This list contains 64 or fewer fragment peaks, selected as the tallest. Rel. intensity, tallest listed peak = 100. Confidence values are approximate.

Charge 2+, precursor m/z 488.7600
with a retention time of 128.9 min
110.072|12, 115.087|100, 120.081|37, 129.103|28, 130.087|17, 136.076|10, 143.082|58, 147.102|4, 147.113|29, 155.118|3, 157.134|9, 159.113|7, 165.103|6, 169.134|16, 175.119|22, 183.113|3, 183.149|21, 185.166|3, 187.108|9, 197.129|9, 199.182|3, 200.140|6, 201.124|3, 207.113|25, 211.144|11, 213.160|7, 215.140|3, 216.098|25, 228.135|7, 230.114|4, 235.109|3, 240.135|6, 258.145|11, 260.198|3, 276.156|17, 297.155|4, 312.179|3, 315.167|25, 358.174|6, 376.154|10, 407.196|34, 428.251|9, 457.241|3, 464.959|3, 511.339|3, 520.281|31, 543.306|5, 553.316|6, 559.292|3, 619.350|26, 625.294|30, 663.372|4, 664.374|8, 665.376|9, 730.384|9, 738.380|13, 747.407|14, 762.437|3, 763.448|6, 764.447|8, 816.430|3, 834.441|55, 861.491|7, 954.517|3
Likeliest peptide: (carb)-VSQVIMEK
Probability correct: 0.99
PTMs: carbamylation on the N-terminus; Monoisotopic mass: 975.5059 Da; Explained intensity: 60%; Bonds covered: 7 of 7; Protein match: PC4 and SFRS1-interacting protein (PSIP1, O75475); Species: Homo sapiens; Precursor neutral mass: 975.505 Da; Order not shown by the fragments: none
Peak labels:
| m/z | ion |
|---|---|
| 115.087 | a1 |
| 129.103 | y1-H2O |
| 130.087 | y1-NH3 |
| 143.082 | b1 |
| 147.113 | y1 |
| 185.166 | int VI-CO |
| 200.140 | int QV-CO |
| 213.160 | int VI |
| 216.098 | int SQ |
| 228.135 | int QV |
| 230.114 | b2 |
| 258.145 | y2-H2O |
| 276.156 | y2 |
| 297.155 | int SQV-H2O |
| 315.167 | int SQV |
| 358.174 | b3 |
| 407.196 | y3 |
| 428.251 | int SQVI |
| 457.241 | b4 |
| 520.281 | y4 |
| 619.350 | y5 |
| 730.384 | y6-NH3 |
| 747.407 | y6 |
| 816.430 | y7-H2O |
| 834.441 | y7 |

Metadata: The sample analysed here came from Homo sapiens. Recorded for this sample: strain: HEK293T; material: cells; method: Q Exactive, data-dependent MS/MS. enzyme=trypsin. Fragment ions were generated by HCD.